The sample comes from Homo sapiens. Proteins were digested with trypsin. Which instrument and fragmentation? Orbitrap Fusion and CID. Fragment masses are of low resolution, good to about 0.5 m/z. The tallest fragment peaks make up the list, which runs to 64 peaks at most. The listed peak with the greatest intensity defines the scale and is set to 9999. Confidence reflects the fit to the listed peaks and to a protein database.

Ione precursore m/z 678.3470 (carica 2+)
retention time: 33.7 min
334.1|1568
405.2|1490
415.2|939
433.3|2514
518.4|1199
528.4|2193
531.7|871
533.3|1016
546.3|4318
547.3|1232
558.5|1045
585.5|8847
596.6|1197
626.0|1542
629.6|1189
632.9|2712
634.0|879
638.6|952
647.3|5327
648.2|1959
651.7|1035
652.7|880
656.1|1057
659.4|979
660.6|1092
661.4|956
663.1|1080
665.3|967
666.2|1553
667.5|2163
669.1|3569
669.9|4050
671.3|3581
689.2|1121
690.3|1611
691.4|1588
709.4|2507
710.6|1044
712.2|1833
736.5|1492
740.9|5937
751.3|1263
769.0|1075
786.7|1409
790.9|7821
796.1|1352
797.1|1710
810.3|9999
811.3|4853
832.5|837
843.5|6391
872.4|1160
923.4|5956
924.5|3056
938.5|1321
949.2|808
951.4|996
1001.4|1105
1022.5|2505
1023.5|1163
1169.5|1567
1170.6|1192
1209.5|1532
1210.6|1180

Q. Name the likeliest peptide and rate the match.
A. SVFVLYNQEEK, 99%

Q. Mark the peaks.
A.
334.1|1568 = b3
405.2|1490 = y3 or a4
415.2|939 = b4-H2O
433.3|2514 = b4
518.4|1199 = unassigned
528.4|2193 = unassigned
531.7|871 = unassigned
533.3|1016 = y4
546.3|4318 = b5
547.3|1232 = b5 isotope
558.5|1045 = unassigned
585.5|8847 = y9++
596.6|1197 = unassigned
626.0|1542 = unassigned
629.6|1189 = unassigned
632.9|2712 = unassigned
634.0|879 = unassigned
638.6|952 = unassigned
647.3|5327 = y5
648.2|1959 = y5 isotope
651.7|1035 = unassigned
652.7|880 = unassigned
656.1|1057 = unassigned
659.4|979 = unassigned
660.6|1092 = unassigned
661.4|956 = unassigned
663.1|1080 = unassigned
665.3|967 = unassigned
666.2|1553 = unassigned
667.5|2163 = unassigned
669.1|3569 = precursor-H2O++
669.9|4050 = unassigned
671.3|3581 = unassigned
689.2|1121 = unassigned
690.3|1611 = unassigned
691.4|1588 = unassigned
709.4|2507 = b6
710.6|1044 = b6 isotope
712.2|1833 = unassigned
736.5|1492 = unassigned
740.9|5937 = unassigned
751.3|1263 = unassigned
769.0|1075 = unassigned
786.7|1409 = unassigned
790.9|7821 = unassigned
796.1|1352 = unassigned
797.1|1710 = unassigned
810.3|9999 = y6
811.3|4853 = y6 isotope
832.5|837 = unassigned
843.5|6391 = unassigned
872.4|1160 = unassigned
923.4|5956 = y7
924.5|3056 = y7 isotope
938.5|1321 = unassigned
949.2|808 = unassigned
951.4|996 = b8
1001.4|1105 = unassigned
1022.5|2505 = y8
1023.5|1163 = y8 isotope
1169.5|1567 = y9
1170.6|1192 = y9 isotope
1209.5|1532 = b10
1210.6|1180 = b10 isotope

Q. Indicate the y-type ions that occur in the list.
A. y4, y5, y6, y7, y8 and y9.

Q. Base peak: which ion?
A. The signal at m/z 810.3 is annotated y6: the last 6 residues (YNQEEK), charge 1+.

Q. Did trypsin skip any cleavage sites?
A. None.